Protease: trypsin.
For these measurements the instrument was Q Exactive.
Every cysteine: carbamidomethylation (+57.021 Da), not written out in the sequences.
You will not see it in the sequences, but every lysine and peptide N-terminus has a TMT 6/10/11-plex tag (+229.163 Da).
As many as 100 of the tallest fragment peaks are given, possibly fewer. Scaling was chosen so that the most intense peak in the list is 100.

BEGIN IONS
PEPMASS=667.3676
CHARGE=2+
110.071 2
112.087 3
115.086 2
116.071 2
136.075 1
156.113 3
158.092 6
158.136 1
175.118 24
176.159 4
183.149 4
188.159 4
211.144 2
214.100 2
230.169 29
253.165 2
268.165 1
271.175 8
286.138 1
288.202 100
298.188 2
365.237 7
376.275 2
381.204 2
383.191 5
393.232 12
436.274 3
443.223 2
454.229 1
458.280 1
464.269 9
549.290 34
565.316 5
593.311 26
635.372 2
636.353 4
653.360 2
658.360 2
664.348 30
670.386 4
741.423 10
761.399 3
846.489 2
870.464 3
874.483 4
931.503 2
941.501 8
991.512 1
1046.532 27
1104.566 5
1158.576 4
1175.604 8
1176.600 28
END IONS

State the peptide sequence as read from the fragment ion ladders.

The precursor has m/z 667.3676 and charge 2+, which gives a neutral mass of 1332.721 Da.

y series, read from the C-terminus, beginning at water plus a proton (19.018):
y1 175.118: +156.100 = R
y2 288.202: +113.084 = L/I
y 670.386: +382.184 = an unresolved gap
y 741.423: +71.037 = A
y 870.464: +129.041 = E
y 941.501: +71.037 = A
End of the y ladder to MH+: 392.23 = Y with the terminal +229.16

b ions: N-terminus first, starting mass one proton (1.007):
b1 393.232: +392.225 = Y with the terminal +229.16
b2 464.269: +71.037 = A
b3 593.311: +129.042 = E
b4 664.348: +71.037 = A
b5 761.399: +97.051 = P
b6 874.483: +113.084 = L/I
b7 931.503: +57.020 = G
b8 1046.532: +115.029 = D
Subtracting water and the last b ion from MH+: 269.19 = tentatively L/I + R, order unknown

With a calculated mass of 1332.724 Da, YAEAPIGDLR is the matched peptide. The ladders do not distinguish L from I.

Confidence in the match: near certain, 99%
Peak identities:
112.087,imm R-NH3
136.075,imm Y
158.092,y1-NH3
175.118,y1
183.149,int(PI-CO)
211.144,int(PI)
230.169,tag ion
268.165,int(PIG)
271.175,y2-NH3
286.138,int(IGD)
288.202,y2
365.237,a1
383.191,int(PIGD)
393.232,b1
436.274,a2
443.223,y4-NH3
464.269,b2
565.316,a3
593.311,b3
636.353,a4
653.360,y6-NH3
658.360,precursor-H2O++
664.348,b4
670.386,y6
741.423,y7
761.399,b5
846.489,a6
870.464,y8
874.483,b6
931.503,b7
941.501,y9
1046.532,b8